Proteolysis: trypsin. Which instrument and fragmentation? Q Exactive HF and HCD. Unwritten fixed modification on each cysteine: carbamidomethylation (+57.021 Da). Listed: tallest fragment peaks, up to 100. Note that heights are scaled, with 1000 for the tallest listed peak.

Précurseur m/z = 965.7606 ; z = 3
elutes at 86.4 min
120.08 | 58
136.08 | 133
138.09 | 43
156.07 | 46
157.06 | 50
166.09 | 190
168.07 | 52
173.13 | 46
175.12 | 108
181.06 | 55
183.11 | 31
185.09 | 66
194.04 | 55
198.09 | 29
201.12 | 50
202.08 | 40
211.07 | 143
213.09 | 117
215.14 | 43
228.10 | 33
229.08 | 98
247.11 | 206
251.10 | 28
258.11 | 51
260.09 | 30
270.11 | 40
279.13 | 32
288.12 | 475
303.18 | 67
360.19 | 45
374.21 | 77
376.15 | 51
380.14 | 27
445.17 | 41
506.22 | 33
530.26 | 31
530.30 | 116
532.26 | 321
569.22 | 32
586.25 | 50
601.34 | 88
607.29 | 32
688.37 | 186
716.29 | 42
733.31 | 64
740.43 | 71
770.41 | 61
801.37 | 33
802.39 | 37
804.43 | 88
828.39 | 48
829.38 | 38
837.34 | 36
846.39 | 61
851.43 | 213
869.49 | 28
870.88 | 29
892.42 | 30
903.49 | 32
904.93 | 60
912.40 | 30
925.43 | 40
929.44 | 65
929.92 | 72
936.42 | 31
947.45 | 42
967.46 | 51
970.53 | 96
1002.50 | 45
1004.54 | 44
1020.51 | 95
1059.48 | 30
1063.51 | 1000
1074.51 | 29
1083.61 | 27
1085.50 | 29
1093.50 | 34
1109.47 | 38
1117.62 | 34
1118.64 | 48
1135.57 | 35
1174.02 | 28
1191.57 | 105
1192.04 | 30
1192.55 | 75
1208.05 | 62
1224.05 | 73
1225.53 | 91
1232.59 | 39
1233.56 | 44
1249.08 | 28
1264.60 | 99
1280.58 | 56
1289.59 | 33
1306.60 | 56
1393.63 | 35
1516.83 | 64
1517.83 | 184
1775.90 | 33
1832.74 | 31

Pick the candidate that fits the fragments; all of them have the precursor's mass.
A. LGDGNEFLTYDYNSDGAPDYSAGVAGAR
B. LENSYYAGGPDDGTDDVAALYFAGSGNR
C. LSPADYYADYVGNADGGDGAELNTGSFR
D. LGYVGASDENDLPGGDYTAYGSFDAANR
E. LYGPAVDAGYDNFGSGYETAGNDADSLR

A

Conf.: 0.99
Fragment matches: 175.12 -> y1, 303.18 -> y3, 374.21 -> y4, 530.30 -> y6, 601.34 -> y7, 688.37 -> y8, 851.43 -> y9, 1063.51 -> y11, 532.26 -> y11^2+, 1191.57 -> y13, 1306.60 -> y14, 1393.63 -> y15, 586.25 -> b6, 733.31 -> b7, 846.39 -> b8, 947.45 -> b9, 1225.53 -> b11, 1832.74 -> b17, 569.22 -> b6-17, 716.29 -> b7-17, 828.39 -> b8-18, 829.38 -> b8-17, 929.44 -> b9-18, 185.09 -> PD-28 internal, 202.08 -> NS internal, 213.09 -> PD internal, 215.14 -> LT internal, 251.10 -> YS internal, 260.09 -> SDG internal, 376.15 -> PDY internal, 380.14 -> TYD internal, 120.08 -> imm(F), 136.08 -> imm(Y)